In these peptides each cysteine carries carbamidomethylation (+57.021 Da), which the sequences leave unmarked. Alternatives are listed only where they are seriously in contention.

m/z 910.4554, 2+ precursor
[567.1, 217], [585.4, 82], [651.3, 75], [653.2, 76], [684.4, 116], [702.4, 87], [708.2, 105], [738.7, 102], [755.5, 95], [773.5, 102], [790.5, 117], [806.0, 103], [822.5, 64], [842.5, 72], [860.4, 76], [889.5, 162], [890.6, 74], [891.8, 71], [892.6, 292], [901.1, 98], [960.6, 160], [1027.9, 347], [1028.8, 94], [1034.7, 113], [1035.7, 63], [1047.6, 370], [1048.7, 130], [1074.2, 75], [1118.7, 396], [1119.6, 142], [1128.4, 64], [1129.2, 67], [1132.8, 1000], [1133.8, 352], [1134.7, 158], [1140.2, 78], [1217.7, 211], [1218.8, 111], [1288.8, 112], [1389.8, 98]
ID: SGGASATAVASAVEDAALSGK (90%)
Modified residues: none
Formula: C74H126N22O31
Theoretical neutral mass: 1818.8959 Da
Mass error: +0.2 ppm
Matched intensity: 43%
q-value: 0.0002
Protein match: Pyrrolo-quinoline quinone repeat domain-containing protein (CHLRE_01g017600v5, A0A2K3E5U2)
Location: 997-1017
Taxon: Chlamydomonas reinhardtii
Precursor neutral mass: 1818.896 Da
Marked peaks:
ion	m/z
b8-H2O	585.4
b9-H2O	684.4
b9	702.4
b10-H2O	755.5
b10	773.5
y8	790.5
b11-H2O	842.5
b11	860.4
y9	889.5
y9 iso1	890.6
y10	960.6
y11	1047.6
y11 iso1	1048.7
y12	1118.7
y12 iso1	1119.6
y13	1217.7
y13 iso1	1218.8
y14	1288.8
y15	1389.8

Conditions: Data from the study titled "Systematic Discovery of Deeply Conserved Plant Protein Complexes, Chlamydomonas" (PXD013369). Species of origin: Chlamydomonas reinhardtii. Recorded for this sample: run type: fraction series; strain: UTEX 2337 (cell wall-less); material: whole cells; extract: nuclear extract (CelLytic PN kit); method: size exclusion fractionation (BioSep-SEC-s4000), Orbitrap Fusion; fraction: 27. Enzyme: trypsin. The fragment scans are low resolution (about ±0.5 m/z).